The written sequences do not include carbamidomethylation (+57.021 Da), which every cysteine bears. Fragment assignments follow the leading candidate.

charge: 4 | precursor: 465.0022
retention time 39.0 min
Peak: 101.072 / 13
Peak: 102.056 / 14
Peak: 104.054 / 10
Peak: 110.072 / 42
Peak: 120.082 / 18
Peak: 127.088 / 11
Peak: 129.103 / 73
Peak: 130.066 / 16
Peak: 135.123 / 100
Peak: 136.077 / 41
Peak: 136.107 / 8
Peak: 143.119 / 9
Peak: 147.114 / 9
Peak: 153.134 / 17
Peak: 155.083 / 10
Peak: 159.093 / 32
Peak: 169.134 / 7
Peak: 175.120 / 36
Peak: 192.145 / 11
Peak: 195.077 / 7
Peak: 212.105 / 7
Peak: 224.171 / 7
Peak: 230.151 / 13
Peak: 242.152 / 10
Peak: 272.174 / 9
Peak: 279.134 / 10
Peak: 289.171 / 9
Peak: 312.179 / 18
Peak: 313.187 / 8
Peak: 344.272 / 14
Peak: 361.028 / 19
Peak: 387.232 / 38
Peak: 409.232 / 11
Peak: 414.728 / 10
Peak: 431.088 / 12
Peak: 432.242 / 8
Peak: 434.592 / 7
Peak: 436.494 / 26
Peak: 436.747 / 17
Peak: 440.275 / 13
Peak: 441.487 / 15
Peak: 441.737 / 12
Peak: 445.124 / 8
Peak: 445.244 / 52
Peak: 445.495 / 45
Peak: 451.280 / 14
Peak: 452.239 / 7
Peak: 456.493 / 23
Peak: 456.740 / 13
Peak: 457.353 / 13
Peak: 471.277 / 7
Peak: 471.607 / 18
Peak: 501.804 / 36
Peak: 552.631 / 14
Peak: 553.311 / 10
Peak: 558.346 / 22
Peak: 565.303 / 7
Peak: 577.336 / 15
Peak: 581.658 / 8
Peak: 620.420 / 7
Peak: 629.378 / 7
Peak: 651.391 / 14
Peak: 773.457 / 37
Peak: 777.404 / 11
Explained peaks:
* 101.072 = imm Q
* 110.072 = imm H
* 159.093 = imm W
* 175.120 = y1
* 195.077 = b2-NH3
* 212.105 = b2
* 289.171 = y4 2+
* 312.179 = y2
* 387.232 = y6 2+
* 434.592 = y10 3+
* 436.494 = y14 4+
* 436.747 = y14 4+ isotope
* 440.275 = y3
* 451.280 = y7 2+
* 501.804 = y8 2+
* 558.346 = y9 2+
* 577.336 = y4
* 581.658 = y14 3+
* 651.391 = y10 2+
* 773.457 = y6
Peptide candidates:
* NPDTQWITKPVHKHR (prob. 99%)
Modifications: none | Formula: C83H129N27O22 | Theoretical neutral mass: 1855.9805 Da | Precursor mass error: -0.5 ppm | Explained intensity: 35%

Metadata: The sample was prepared from Homo sapiens. Proteolysis: trypsin. For these spectra the fragmentation method was HCD.